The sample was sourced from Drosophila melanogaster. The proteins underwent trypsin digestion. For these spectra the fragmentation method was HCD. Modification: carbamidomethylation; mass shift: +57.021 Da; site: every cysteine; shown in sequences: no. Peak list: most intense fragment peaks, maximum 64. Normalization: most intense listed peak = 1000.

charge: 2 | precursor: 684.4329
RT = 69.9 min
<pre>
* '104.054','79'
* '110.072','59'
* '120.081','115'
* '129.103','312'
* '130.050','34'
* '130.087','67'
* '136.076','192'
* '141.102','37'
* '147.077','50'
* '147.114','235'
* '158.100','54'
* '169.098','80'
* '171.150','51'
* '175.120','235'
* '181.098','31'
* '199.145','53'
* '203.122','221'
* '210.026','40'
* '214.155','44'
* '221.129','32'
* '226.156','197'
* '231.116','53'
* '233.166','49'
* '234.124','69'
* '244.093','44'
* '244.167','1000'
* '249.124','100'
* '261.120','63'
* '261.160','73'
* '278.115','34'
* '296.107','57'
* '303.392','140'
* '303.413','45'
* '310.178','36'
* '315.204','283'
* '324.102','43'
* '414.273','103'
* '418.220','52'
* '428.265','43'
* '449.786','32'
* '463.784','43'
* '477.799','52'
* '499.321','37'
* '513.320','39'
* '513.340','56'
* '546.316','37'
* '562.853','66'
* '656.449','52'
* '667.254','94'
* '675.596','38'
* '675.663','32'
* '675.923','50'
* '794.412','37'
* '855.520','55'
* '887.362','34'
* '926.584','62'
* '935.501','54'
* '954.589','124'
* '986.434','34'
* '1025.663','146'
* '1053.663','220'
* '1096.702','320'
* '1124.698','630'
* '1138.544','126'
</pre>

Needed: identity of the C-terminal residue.
K (lysine).

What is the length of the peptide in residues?
Residues: 12.

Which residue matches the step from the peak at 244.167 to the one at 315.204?
The gap comes to 71.037. The residue that fits is alanine (A), residue mass 71.037.

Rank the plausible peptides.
{"NFRKPLVVVAPK": "99%"}

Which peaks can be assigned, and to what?
147.11: y1
244.17: y2
315.20: y3
414.27: y4
513.34: y5
418.22: b3
546.32: b4
855.52: b7
428.27: b7++
954.59: b8
477.80: b8++
1053.66: b9
1124.70: b10
562.85: b10++
129.10: y1-H2O
130.09: y1-NH3
226.16: y2-H2O
234.12: a2
1025.66: a9
1096.70: a10
675.92: precursor-NH3++
141.10: internal AP-CO
169.10: internal AP
171.15: internal VV-CO
199.15: internal VV
120.08: immonium F

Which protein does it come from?
Probable 2-oxoadipate dehydrogenase complex component E1 homolog (Oadh, Q9VA02), residues 757 to 768.